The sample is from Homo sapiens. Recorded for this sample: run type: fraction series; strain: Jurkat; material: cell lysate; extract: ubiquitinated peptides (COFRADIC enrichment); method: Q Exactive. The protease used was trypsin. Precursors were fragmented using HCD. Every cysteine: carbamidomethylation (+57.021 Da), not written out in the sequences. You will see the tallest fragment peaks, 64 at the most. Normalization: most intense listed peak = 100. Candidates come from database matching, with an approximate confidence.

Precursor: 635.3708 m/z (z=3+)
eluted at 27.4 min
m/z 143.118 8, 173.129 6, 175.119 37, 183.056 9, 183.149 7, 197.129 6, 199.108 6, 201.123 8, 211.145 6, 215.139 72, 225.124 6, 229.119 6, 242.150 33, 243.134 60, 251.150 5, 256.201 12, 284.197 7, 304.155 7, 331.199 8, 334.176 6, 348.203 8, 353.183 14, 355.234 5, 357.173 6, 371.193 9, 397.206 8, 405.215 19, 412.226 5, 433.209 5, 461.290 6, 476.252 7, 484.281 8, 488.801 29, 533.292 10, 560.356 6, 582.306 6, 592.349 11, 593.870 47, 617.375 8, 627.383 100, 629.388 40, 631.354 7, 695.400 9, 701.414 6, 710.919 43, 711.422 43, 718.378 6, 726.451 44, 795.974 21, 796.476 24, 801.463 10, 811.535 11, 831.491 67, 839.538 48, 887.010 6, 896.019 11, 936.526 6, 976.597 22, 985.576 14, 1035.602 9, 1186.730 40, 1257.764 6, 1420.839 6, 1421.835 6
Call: LEAK(ac)YAPLHLVPLIER, probability 99%
PTMs: acetylation on K4; Molecular formula: C90H146N22O23; Theoretical neutral mass: 1903.0931 Da; Precursor error: -1.3 ppm; Intensity explained: 83%; Backbone bonds with an ion: 11 of 15; From protein: Cytoplasmic FMR1-interacting protein 2 (CYFIP2, Q96F07); Residues: 1074-1089; Neutral mass: 1903.091 Da; Order not fixed by the main ion series: P7-L8, P12-E15
Ions assigned:
143.118 → Imm-K(ac)
175.119 → y1
183.149 → int PL-CO
197.129 → int VP
211.145 → int PL
215.139 → a2
225.124 → b2-H2O
242.150 → int AK(ac)
243.134 → b2
251.150 → int LH
334.176 → int K(ac)Y
348.203 → int PLH
353.183 → int EAK(ac)-H2O
371.193 → int EAK(ac)
405.215 → int AK(ac)Y
461.290 → int PLHL
476.252 → int AK(ac)YA
484.281 → b4
488.801 → y8++
533.292 → b9++
560.356 → int PLHLV
593.870 → y10++
627.383 → y5
629.388 → y11++
710.919 → y12++
711.422 → y12++ iso1
718.378 → b6
726.451 → y6
795.974 → y13++
796.476 → y13++ iso1
831.491 → y14++
839.538 → y7
887.010 → y15-H2O++
896.019 → y15++
976.597 → y8
1186.730 → y10
1257.764 → y11
1420.839 → y12
1421.835 → y12 iso1